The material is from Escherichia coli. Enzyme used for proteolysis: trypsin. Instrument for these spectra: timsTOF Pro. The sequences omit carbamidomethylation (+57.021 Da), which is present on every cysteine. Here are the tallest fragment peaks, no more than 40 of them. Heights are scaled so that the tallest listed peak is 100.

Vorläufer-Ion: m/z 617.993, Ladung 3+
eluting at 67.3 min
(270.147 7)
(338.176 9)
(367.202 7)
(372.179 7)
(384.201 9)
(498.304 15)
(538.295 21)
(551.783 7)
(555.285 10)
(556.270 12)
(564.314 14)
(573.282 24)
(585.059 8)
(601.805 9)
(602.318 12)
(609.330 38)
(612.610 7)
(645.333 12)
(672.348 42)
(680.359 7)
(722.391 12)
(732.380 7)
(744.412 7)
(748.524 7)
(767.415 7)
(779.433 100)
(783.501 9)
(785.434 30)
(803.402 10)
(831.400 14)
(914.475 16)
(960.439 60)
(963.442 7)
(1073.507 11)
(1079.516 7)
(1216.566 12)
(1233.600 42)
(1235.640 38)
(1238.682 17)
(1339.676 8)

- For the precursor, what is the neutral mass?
  That works out to 1850.957 Da: (m/z − 1.00728) × 3.

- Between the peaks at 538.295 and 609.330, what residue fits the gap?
  Gap: 71.035 | Match: alanine (A) | Residue mass: 71.037

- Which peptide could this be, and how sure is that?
  1. RLIDM[Oxidation]GEEIGLATVYR, probability 0.99

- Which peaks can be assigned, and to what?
  338.176 [y2] | 538.295 [y4] | 609.330 [y5] | 779.433 [y7] | 498.304 [b4] | 645.333 [b5] | 831.400 [b7] | 960.439 [b8] | 1073.507 [b9] | 803.402 [a7]

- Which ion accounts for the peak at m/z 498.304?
  The peak at m/z 498.304 is assigned to b4, which represents the first 4 residues (RLID), charge 1+.

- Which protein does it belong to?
  Ferric uptake regulation protein (fur, P0A9B1), residues 42 to 57.

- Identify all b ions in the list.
  b4, b5, b7, b8 and b9.

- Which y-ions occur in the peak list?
  y2, y4, y5 and y7.